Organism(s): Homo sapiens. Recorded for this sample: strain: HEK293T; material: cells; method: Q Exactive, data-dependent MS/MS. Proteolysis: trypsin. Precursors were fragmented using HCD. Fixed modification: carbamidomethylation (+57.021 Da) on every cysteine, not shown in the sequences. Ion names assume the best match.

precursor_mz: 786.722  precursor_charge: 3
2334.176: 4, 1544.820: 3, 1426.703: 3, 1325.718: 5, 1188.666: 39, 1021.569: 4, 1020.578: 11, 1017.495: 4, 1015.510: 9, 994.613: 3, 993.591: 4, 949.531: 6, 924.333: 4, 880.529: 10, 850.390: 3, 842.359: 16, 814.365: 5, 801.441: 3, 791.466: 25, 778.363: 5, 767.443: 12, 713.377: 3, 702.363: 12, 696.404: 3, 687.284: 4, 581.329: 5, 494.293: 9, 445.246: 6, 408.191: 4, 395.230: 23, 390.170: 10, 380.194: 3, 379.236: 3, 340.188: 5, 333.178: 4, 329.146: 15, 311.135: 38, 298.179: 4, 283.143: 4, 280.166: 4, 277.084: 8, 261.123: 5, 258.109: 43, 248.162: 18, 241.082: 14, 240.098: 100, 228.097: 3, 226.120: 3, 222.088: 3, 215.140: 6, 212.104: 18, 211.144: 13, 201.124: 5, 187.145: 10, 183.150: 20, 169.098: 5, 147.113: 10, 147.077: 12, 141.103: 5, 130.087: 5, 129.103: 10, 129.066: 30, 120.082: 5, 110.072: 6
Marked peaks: 147.113 is y(1) +K, 248.162 is y(2) +T, 395.230 is y(3) +F, 494.293 is y(4) +V, 581.329 is y(5) +S, 791.466 is y(7) +PL, 949.531 is y(9) +SA, 1020.578 is y(10) +A, 1188.666 is y(12) +PA, 1325.718 is y(13) +H, 1015.510 is y(19)²⁺, 258.109 is b(2) +EQ, 329.146 is b(3) +A, 129.103 is y(1)-H2O, 130.087 is y(1)-NH3, 240.098 is b(2)-H2O, 241.082 is b(2)-NH3, 311.135 is b(3)-H2O, 408.191 is b(4)-H2O, 141.103 is int(AP-CO), 169.098 is int(AP), 183.150 is int(PL-CO), 201.124 is int(LS), 211.144 is int(PL), 280.166 is int(PLS-H2O), 298.179 is int(PLS), 340.188 is int(PLE), 110.072 is Imm-H, 120.082 is Imm-F
ID: EQAPLEMSM[+15.9949]HPAASAPLSVFTK (75%); else EQAPLEM[+15.9949]SMHPAASAPLSVFTK (20%)
Species: Homo sapiens